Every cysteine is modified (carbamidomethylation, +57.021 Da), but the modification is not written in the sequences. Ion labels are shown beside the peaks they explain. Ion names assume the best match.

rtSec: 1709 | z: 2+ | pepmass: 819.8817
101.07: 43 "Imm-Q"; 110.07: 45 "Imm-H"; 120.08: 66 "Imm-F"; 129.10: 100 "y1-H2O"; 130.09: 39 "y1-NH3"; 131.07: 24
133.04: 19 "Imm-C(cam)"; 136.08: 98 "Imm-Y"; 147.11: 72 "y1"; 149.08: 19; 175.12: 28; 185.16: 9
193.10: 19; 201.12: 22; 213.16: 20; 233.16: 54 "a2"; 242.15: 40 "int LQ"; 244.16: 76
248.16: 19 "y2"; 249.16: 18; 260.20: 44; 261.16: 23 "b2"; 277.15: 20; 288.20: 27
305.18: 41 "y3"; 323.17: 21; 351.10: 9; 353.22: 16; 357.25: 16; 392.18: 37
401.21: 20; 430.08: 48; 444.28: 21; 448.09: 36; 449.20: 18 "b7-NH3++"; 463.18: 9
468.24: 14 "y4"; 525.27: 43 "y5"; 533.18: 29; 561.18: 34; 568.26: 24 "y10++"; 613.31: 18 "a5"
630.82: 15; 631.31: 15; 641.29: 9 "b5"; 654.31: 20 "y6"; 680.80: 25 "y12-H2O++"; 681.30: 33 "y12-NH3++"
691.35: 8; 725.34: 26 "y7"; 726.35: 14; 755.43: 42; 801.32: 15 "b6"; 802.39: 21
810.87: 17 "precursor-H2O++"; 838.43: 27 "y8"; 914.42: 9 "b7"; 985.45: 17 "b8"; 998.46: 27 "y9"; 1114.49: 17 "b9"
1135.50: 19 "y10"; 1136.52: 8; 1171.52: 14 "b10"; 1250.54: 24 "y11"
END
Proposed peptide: FLQDHCLAEGYGTK - firm, 99%
Modifications: only the fixed ones; Molecular formula: C72H107N19O23S; Theoretical neutral mass: 1637.7508 Da; Precursor error: -1.2 ppm; Cleavages seen: 12 of 13; Source protein: NF-kappa-B-repressing factor (NKRF, O15226); Neutral mass: 1637.749 Da

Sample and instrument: Derived from Homo sapiens. Recorded for this sample: run type: fraction series; strain: MHCC97H; material: cells; health: hepatocellular carcinoma; method: Q Exactive, data-dependent LC-MS/MS. How were the ions fragmented? By HCD.